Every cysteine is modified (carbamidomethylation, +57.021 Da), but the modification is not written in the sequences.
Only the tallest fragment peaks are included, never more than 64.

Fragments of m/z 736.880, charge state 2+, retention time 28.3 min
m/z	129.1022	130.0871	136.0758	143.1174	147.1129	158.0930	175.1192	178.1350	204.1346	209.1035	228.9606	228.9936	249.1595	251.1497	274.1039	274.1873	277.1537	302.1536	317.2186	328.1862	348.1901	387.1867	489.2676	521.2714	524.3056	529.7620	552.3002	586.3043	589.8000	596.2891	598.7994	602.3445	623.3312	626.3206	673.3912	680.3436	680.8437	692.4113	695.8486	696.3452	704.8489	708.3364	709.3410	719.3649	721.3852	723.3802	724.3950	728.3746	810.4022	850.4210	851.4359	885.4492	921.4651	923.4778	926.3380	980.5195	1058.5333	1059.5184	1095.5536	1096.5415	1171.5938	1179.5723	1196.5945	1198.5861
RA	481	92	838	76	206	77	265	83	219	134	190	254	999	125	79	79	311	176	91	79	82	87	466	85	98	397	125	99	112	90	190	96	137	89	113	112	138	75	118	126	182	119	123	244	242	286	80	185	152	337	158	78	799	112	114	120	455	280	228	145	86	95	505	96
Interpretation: LGMLHAESSTATVR - 99%
Modifications: none
Molecular formula: C61H105N19O21S
Theoretical neutral mass: 1471.7453 Da
Explained intensity: 30%
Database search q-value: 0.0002
Precursor neutral mass: 1471.745 Da
Interpreted peaks: a2 143.1174, y1-NH3 158.0930, y1 175.1192, y2 274.1873, b3 302.1536, a5 524.3056, y10(2+) 529.7620, b5 552.3002, y11(2+) 586.3043, b6 623.3312, y13(2+) 680.3436, y13(2+)+i 680.8437, y7 721.3852, prec-NH3(2+) 728.3746, y8 850.4210, y9 921.4651, y10 1058.5333, y11 1171.5938

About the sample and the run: Recorded for this sample: organism: Metallosphaera javensis; material: whole cells; treatment: none (host monoculture). Enzyme used for proteolysis: trypsin. Setup: Orbitrap Exploris 480, HCD.